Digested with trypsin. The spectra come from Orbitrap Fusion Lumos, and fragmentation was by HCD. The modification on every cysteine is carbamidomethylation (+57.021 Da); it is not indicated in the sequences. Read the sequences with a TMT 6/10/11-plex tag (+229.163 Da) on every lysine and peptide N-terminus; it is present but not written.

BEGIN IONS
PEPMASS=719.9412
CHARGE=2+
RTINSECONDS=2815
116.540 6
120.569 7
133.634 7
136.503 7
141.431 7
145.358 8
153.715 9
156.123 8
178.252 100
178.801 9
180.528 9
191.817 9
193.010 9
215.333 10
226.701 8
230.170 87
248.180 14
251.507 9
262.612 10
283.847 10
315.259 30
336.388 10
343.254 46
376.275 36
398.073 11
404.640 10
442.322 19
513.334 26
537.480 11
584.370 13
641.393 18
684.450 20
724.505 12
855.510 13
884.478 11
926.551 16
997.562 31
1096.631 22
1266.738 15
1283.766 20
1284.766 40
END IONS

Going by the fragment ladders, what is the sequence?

With m/z 719.9412 and charge 2+, the precursor has a neutral mass of 1437.868 Da.

From a start of water plus a proton (19.018), the y ions read from the C-terminal end:
y1 376.275: +357.257 = K(+229.16)
y2 513.334: +137.059 = H
y3 584.370: +71.036 = A
y4 641.393: +57.023 = G
y6 884.478: +243.085 = a gap that may be D + Q, or E + N, or G + W (this step gives no order)
y7 997.562: +113.084 = L/I
y8 1096.631: +99.069 = V
Gap from the last y ion to MH+: 342.24 = L/I with the terminal +229.16

From a start of one proton (1.007), the b ions read from the N-terminal end:
b1 343.254: +342.247 = L/I with the terminal +229.16
b2 442.322: +99.068 = V
b4 684.450: +242.128 = a gap that may be E + L/I (this step gives no order)
b6 855.510: +171.060 = a gap that may be G + N (this step gives no order)
b7 926.551: +71.041 = A
Whole peptide (MH+, less water) minus the last b ion: 494.31 = a gap that may be H + K(+229.16) (this step gives no order)

Joining the ladders at b 684.450 and y 884.478: 129.05 = E
Joining the ladders at b 684.450 and y 641.393: 114.04 = N

The peptide in the match is IVLENGAHK, at 1437.871 Da by calculation. The ladders do not distinguish L from I.

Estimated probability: 99%
Identified fragments:
230.170 → whole tag
315.259 → a1
343.254 → b1
376.275 → y1
442.322 → b2
513.334 → y2
584.370 → y3
641.393 → y4
684.450 → b4
855.510 → b6
884.478 → y6
926.551 → b7
997.562 → y7
1096.631 → y8